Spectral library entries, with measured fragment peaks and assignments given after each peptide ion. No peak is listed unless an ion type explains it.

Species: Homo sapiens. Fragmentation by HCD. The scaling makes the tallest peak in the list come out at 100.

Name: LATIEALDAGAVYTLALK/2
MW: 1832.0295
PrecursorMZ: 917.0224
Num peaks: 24
129.1023 30 y(1)-H2O
130.0861 27 y(1)-NH3
136.0755 35 immonium Y
147.1128 44 y(1)
185.1284 41 b(2)
187.1446 38 TI-CO internal
215.1386 42 TI internal
243.1341 22 IE internal
268.1654 57 b(3)-H2O
286.1758 70 b(3)
314.1708 22 IEA internal
331.2325 21 y(3)
381.2509 37 b(4)-H2O
415.2190 29 ATIE internal
510.2915 29 b(5)-H2O
545.3663 24 y(5)
581.3246 40 b(6)-H2O
708.4258 23 y(6)
935.5571 61 y(9)
1006.5996 45 y(10)
1121.6201 100 y(11)
1234.7054 82 y(12)
1305.7445 47 y(13)
1434.7899 58 y(14)
Confidence: 0.99

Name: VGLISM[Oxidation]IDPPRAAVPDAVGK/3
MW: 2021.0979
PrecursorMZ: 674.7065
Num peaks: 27
129.1017 9 a(2)
147.1114 3 y(1)
157.0964 7 b(2)
186.1237 4 y(2)-H2O
204.1336 19 y(2)
235.0741 8 SM[Oxidation] internal
270.1805 43 b(3)
284.1234 4 PDA internal
303.2023 6 y(3)
374.2398 9 y(4)
463.1842 7 SM[Oxidation]ID internal
586.3188 14 y(6)
589.3356 100 y(12)^2+
592.3541 4 PPRAAV internal
646.8483 8 y(13)^2+
703.3889 13 y(14)^2+
776.9063 16 y(15)^2+
788.4257 27 y(16)-CH4SO^2+
811.4232 3 y(16)-H2O^2+
820.4240 89 y(16)^2+
844.9634 8 y(17)-CH4SO^2+
845.4471 7 b(8)
876.9659 29 y(17)^2+
930.0225 4 y(19)-CH4SO^2+
933.5066 4 y(18)^2+
962.0188 11 y(19)^2+
1177.6583 11 y(12)
Confidence: 0.99

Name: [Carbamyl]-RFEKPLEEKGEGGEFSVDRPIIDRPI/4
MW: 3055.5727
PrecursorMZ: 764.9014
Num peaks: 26
229.1547 10 y(2)
385.2560 18 y(3)
472.2535 6 b(7)^2+
476.2237 8 b(3)
490.3064 18 y(8)^2+
536.7747 6 b(8)^2+
592.3089 10 b(9)-NH3^2+
600.8233 21 b(9)^2+
604.3193 11 b(4)
662.3534 13 y(18)^3+
693.8545 7 b(11)^2+
714.4041 7 y(12)^2+
760.6452 34 p-NH3^4+
760.8953 41 p-NH3^4+ isotope
807.4377 8 y(14)^2+
815.4027 7 b(14)^2+
823.5034 14 y(7)
835.9470 29 y(15)^2+
900.4689 19 y(16)^2+
926.4729 10 b(7)-NH3
928.9791 100 y(17)^2+
943.4989 10 b(7)
993.0258 16 y(18)^2+
1055.5159 8 b(8)-NH3
1057.5469 11 y(19)^2+
1072.5444 7 b(8)
Confidence: 0.99

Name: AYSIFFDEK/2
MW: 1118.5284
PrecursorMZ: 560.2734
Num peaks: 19
120.0815 20 immonium F
129.1026 14 y(1)-H2O
136.0761 100 immonium Y
147.1130 15 y(1)
173.1286 16 SI-CO internal
201.1235 7 SI internal
207.1134 80 a(2)
235.1076 23 b(2)
258.1455 16 y(2)-H2O
276.1563 29 y(2)
304.1306 14 b(3)-H2O
322.1415 5 b(3)
348.1917 6 SIF internal
391.1835 19 y(3)
410.1707 11 FFD internal
538.2487 30 y(4)
685.3217 55 y(5)
798.4035 6 y(6)
885.4367 66 y(7)
Confidence: 0.99

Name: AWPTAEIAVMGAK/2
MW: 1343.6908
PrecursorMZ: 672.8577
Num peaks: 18
159.0932 8 immonium W
171.1141 21 AV internal
181.0986 8 PT-H2O internal
199.1093 21 PT internal
230.1307 30 a(2)
258.1259 32 b(2)
275.1727 7 y(3)
399.1902 15 PTAE internal
406.2155 15 y(4)
505.2838 12 y(5)
544.2989 100 y(11)^2+
576.3220 26 y(6)
583.3157 9 PTAEIA internal
689.4078 21 y(7)
818.4550 23 y(8)
889.4900 62 y(9)
990.5368 42 y(10)
1087.5907 72 y(11)
Confidence: 0.99